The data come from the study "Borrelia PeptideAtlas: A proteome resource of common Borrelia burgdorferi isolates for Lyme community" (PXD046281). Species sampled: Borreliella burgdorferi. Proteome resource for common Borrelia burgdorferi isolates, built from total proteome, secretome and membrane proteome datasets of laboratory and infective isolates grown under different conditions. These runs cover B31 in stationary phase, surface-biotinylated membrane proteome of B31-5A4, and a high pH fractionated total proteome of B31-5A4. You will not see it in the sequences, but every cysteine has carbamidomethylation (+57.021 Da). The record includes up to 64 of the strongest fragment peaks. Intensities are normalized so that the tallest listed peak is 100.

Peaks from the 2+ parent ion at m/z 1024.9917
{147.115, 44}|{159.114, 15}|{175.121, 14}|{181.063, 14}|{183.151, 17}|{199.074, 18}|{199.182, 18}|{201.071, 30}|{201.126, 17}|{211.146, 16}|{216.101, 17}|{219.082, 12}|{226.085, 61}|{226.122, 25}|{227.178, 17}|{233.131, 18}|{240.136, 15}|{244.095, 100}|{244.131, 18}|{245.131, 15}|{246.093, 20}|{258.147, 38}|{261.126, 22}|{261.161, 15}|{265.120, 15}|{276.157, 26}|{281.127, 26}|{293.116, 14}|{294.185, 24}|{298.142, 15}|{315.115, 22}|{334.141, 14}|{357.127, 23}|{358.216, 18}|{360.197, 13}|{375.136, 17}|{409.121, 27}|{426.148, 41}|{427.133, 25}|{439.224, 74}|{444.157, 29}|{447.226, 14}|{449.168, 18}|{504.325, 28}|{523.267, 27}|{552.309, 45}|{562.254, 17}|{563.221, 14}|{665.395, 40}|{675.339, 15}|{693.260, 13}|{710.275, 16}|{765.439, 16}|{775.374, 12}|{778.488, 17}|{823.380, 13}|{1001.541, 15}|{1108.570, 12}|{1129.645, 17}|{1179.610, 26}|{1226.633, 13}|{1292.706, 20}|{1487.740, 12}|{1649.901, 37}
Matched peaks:
m/z 147.115: y1+ +K
m/z 276.157: y2+ +E
m/z 439.224: y3+ +Y
m/z 552.309: y4+ +I
m/z 665.395: y5+ +L
m/z 778.488: y6+ +I
m/z 1226.633: y10+
m/z 1487.740: y12+ +NF
m/z 244.095: b2+ +EN
m/z 375.136: b3+ +M
m/z 258.147: y2-H2O+
m/z 226.085: b2-H2O+
m/z 357.127: b3-H2O+
m/z 444.157: b4-H2O+
m/z 216.101: a2+
m/z 334.141: internal DAF
m/z 447.226: internal DAFI
m/z 449.168: internal FDDA
Top candidate: ENMSVNFDDAFILIYEK selected as M+1
Probability: 80%
Also possible: ENMSVN(+0.98)FDDAFILIYEK (confidence 5%)
The extra dalton could be deamidation or an isotope peak.